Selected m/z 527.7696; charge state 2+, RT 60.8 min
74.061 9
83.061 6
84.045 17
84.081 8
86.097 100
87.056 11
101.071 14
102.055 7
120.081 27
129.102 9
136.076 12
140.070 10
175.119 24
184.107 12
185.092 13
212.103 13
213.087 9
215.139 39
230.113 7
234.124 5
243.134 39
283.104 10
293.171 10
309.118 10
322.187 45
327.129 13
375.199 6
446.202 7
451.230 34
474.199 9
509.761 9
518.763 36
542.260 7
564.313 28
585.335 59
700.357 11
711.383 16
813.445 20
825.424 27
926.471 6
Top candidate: QTNFIEFR - firm, 99%
Theoretical neutral mass: 1053.5243 Da
Explained intensity: 60%
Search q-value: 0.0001
Assignments:
* 74.061 = imm. T
* 84.045 = imm. E-H2O
* 86.097 = imm. L/I
* 87.056 = imm. N
* 101.071 = a1
* 102.055 = imm. E
* 120.081 = imm. F
* 175.119 = y1
* 212.103 = b2-H2O
* 213.087 = b2-NH3
* 230.113 = b2
* 322.187 = y2
* 327.129 = b3-NH3
* 451.230 = y3
* 474.199 = b4-NH3
* 518.763 = parent-H2O^2
* 564.313 = y4
* 711.383 = y5
* 825.424 = y6
* 926.471 = y7
Probable second peptide in the scan: LELDPIAER [z=2] - b2 243.134, y3 375.199, y5 585.335, y6 700.357, y7 813.445

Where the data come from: Source organism: Giardia lamblia ATCC 50803. Sample details: material: trophozoite cells; medium: TYI-S-33; strain: WB-C6; genotype: parental, metronidazole sensitive. The digesting enzyme was trypsin. The mass spectrometer used was Q Exactive Plus, with HCD as the fragmentation method.